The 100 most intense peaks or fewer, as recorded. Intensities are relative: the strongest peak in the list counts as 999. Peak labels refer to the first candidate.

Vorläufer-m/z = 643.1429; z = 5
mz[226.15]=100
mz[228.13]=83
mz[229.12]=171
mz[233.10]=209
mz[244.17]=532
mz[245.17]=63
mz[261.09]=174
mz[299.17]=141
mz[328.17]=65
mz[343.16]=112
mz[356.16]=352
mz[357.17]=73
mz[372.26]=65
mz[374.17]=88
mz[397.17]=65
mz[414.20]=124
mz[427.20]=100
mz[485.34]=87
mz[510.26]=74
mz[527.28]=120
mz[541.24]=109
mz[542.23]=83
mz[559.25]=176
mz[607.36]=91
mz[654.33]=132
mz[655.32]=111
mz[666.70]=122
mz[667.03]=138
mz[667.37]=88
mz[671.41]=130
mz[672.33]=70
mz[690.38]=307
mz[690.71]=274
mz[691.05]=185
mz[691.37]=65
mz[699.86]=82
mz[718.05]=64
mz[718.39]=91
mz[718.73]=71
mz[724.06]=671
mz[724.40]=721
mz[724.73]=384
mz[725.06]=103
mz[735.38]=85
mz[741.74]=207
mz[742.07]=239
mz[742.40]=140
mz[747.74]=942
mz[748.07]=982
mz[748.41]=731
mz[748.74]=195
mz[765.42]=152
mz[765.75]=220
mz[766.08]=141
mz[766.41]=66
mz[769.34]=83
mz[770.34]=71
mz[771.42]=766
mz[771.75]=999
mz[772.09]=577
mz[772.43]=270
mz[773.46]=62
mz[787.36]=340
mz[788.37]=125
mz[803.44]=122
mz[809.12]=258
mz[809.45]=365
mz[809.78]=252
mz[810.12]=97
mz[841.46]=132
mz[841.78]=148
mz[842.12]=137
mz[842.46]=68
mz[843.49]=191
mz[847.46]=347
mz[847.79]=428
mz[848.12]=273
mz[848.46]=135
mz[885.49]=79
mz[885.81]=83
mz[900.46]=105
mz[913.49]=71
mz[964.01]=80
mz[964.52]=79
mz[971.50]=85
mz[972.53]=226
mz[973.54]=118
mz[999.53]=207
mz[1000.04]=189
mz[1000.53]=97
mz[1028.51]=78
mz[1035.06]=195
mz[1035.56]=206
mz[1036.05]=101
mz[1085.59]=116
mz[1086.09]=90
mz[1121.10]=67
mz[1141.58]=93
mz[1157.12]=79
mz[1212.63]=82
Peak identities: 244.17 is y2 | 372.26 is y3 | 485.34 is y4 | 671.41 is y6 | 843.49 is y8 | 972.53 is y9 | 607.36 is y11^2 | 999.53 is y17^2 | 666.70 is y17^3 | 1035.06 is y18^2 | 690.38 is y18^3 | 1085.59 is y19^2 | 724.06 is y19^3 | 1121.10 is y20^2 | 747.74 is y20^3 | 771.42 is y21^3 | 809.12 is y22^3 | 847.46 is y23^3 | 261.09 is b2 | 374.17 is b3 | 559.25 is b5 | 787.36 is b7 | 900.46 is b8 | 226.15 is y2-18 | 356.16 is b3-18 | 427.20 is b4-18 | 541.24 is b5-18 | 542.23 is b5-17 | 654.33 is b6-18 | 769.34 is b7-18 | 233.10 is a2 | 228.13 is internal NI | 229.12 is internal ID | 299.17 is internal LAN | 343.16 is internal NID | 414.20 is internal ANID | 245.17 is y2 iso1 | 357.17 is b3-18 iso1 | 667.03 is y17^3 iso1 | 667.37 is y17^3 iso2 | 690.71 is y18^3 iso1 | 691.05 is y18^3 iso2 | 724.40 is y19^3 iso1 | 724.73 is y19^3 iso2 | 725.06 is y19^3 iso3 | 748.07 is y20^3 iso1 | 748.41 is y20^3 iso2 | 748.74 is y20^3 iso3 | 771.75 is y21^3 iso1 | 772.09 is y21^3 iso2 | 788.37 is b7 iso1 | 809.45 is y22^3 iso1 | 809.78 is y22^3 iso2 | 810.12 is y22^3 iso3 | 847.79 is y23^3 iso1 | 848.12 is y23^3 iso2 | 848.46 is y23^3 iso3 | 973.54 is y9 iso1 | 1000.04 is y17^2 iso1 | 1000.53 is y17^2 iso2 | 1035.56 is y18^2 iso1 | 1036.05 is y18^2 iso2 | 1086.09 is y19^2 iso1
Peptide call: EMLANIDLAATAEQLREELKEATGELKPK
Conf.: 99%
Monoisotopic mass: 3210.6806 Da; Intensity explained: 80%; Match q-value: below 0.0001; Protein: DNA-directed RNA polymerase subunit beta' (rpoC, A1B017); Location: 190-218; Organism: Paracoccus denitrificans; Residues whose order the peaks leave open: E1-M2, A4-N5, E13-E18, L19-K20, A22-T23, G24-E25, P28-K29

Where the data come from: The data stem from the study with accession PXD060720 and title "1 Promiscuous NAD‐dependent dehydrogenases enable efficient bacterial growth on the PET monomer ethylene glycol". Sample from Paracoccus denitrificans SD1. Experimental condition: material: cells. Digest: trypsin. Data were collected with HCD fragmentation on Orbitrap Exploris 480.